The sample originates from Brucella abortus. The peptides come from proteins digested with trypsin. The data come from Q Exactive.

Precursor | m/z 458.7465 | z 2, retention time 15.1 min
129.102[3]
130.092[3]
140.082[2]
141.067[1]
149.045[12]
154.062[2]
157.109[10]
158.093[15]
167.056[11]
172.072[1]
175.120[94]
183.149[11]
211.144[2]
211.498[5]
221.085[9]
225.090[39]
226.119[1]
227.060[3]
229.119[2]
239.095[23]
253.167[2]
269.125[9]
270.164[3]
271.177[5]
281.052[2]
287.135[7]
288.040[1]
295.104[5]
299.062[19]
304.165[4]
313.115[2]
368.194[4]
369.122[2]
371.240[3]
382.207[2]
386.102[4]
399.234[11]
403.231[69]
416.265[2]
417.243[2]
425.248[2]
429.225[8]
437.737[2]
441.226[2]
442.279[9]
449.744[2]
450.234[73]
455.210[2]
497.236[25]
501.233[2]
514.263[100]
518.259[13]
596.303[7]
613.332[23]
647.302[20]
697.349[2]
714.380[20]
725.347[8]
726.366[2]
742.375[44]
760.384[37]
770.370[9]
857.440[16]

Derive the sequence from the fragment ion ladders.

The precursor appears at m/z 458.7465 with charge 2+; its neutral mass is 915.478 Da.

y ions read from the C-terminal end; the starting point is water plus a proton (19.018):
y1 175.120: +156.102 = R
y2 304.165: +129.045 = E
y3 403.231: +99.066 = V
y4 518.259: +115.028 = D
y5 647.302: +129.043 = E
y6 760.384: +113.082 = L/I
Interval from the last y ion to the full peptide (MH+): 156.10 = R

b ladder, read from the N-terminal end, beginning with a proton (1.007):
b? 399.234: +398.227 = an unassigned stretch
b? 514.263: +115.029 = D
b? 613.332: +99.069 = V
b? 742.375: +129.043 = E
Going from the last b ion to the whole peptide (MH+ minus water): 156.10 = R

The peptide that matches is RIEDVER, with a calculated mass of 915.477 Da. The mass differences alone cannot distinguish L from I.

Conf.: confident, 99%
Assignments: {"y1+ +R": 175.120, "y2+ +E": 304.165, "y3+ +V": 403.231, "y4+ +D": 518.259, "y5+ +E": 647.302, "y6+ +I": 760.384, "b3+ +RIE": 399.234, "b4+ +D": 514.263, "b5+ +V": 613.332, "b6+ +E": 742.375, "y1-H2O+": 157.109, "y1-NH3+": 158.093, "y2-NH3+": 287.135, "y4-NH3+": 501.233, "b2-NH3+": 253.167, "b3-NH3+": 382.207, "b4-NH3+": 497.236, "b5-NH3+": 596.303, "b6-NH3+": 725.347, "a3+": 371.240, "a6+": 714.380, "precursor-H2O++": 449.744, "precursor-NH3++": 450.234, "internal VE": 229.119}